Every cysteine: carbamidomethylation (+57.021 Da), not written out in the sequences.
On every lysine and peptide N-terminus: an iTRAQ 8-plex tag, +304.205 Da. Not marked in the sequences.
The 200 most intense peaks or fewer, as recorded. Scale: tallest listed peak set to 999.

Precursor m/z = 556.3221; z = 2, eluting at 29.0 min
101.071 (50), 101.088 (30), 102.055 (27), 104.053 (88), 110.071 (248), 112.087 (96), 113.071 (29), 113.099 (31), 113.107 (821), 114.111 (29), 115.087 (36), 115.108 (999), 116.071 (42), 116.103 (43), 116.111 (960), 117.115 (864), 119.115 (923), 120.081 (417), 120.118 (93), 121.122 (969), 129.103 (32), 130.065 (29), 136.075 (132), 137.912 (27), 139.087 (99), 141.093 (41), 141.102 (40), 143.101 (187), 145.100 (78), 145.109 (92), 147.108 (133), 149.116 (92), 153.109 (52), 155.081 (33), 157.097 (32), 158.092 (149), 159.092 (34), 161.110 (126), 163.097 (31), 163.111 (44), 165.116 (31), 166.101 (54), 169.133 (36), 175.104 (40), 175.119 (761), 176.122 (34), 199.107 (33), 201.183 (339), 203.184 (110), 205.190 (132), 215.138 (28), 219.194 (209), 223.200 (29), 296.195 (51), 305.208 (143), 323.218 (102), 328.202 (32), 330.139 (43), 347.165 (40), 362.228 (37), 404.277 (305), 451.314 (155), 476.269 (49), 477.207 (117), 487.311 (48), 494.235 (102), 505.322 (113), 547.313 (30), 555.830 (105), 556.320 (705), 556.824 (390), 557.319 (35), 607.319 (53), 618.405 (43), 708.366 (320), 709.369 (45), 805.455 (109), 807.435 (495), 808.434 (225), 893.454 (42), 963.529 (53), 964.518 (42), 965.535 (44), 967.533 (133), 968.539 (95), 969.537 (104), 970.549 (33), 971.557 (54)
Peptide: VTIFGDR
P(correct): 95%
Other possibilities: n/a
PTMs: only the fixed ones | Chemical formula: C43[13C]7H82N13[15N]O14 | Precursor error: -3.9 ppm | Intensity explained: 62% | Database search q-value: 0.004 | Observed mass: 1110.630 Da | Residues whose order the peaks leave open: G5-D6
Explained peaks:
112.087,R-NH3 immonium
113.107,reporter ion
114.111,reporter ion
115.108,reporter ion
116.103,reporter ion
116.111,reporter ion
117.115,reporter ion
119.115,reporter ion
120.118,reporter ion
121.122,reporter ion
158.092,y1-NH3
175.119,y1
176.122,y1 isotope
330.139,y3-NH3
347.165,y3
404.277,b1
477.207,y4-NH3
487.311,b2-H2O
494.235,y4
505.322,b2
547.313,precursor-H2O 2+
556.320,precursor 2+
556.824,precursor 2+ isotope
607.319,y5
618.405,b3
708.366,y6
709.369,y6 isotope

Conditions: Cleaved with trypsin. The spectra were recorded on Q Exactive.